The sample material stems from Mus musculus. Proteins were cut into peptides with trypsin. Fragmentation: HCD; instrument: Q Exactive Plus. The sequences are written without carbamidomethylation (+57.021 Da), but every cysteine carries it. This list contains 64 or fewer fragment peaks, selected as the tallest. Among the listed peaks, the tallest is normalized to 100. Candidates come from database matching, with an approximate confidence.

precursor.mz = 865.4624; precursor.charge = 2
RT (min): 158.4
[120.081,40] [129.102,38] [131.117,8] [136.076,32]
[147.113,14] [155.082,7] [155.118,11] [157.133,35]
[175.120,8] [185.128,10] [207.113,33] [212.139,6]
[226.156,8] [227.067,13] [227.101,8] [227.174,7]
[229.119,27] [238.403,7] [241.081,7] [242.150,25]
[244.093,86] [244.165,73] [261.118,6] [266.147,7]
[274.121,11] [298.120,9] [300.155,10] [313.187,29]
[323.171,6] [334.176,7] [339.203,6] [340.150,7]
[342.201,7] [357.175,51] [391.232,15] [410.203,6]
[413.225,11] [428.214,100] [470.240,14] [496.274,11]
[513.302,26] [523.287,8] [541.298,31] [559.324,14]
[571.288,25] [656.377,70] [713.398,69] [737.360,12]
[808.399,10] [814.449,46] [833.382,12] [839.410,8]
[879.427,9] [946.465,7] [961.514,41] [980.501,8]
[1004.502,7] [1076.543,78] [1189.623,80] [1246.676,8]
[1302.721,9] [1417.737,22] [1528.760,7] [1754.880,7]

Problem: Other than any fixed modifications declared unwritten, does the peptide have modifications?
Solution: No, nothing to report.

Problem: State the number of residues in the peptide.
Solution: A total of 16 residues.

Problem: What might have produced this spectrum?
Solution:
  ALQDILDFTGPPAFPK, probability 99%

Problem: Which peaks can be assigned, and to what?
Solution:
* 120.081 = imm F
* 129.102 = y(1)-18
* 147.113 = y(1)
* 155.082 = int(GP)
* 157.133 = a(2)
* 185.128 = b(2)
* 226.156 = y(2)-18
* 227.174 = int(IL)
* 229.119 = int(DI)
* 242.150 = int(LQ)
* 244.093 = int(QD)
* 244.165 = y(2)
* 266.147 = int(PPA)
* 313.187 = b(3)
* 323.171 = int(GPPA)
* 342.201 = int(DIL)
* 357.175 = int(LQD)
* 391.232 = y(3)
* 410.203 = b(4)-18
* 428.214 = b(4)
* 513.302 = a(5)
* 523.287 = b(5)-18
* 541.298 = b(5)
* 559.324 = y(5)
* 656.377 = y(6)
* 713.398 = y(7)
* 814.449 = y(8)
* 961.514 = y(9)
* 1076.543 = y(10)
* 1189.623 = y(11)
* 1417.737 = y(13)
* 1528.760 = y(14)-17

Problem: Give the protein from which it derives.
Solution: MAP7 domain-containing protein 2 (Map7d2, A2AG50), residues 734 to 749.

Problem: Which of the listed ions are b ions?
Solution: b2, b3, b4 and b5.

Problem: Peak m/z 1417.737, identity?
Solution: The peak at m/z 1417.737 is the ion y(13), which here means the last 13 residues (DILDFTGPPAFPK), charge 1+.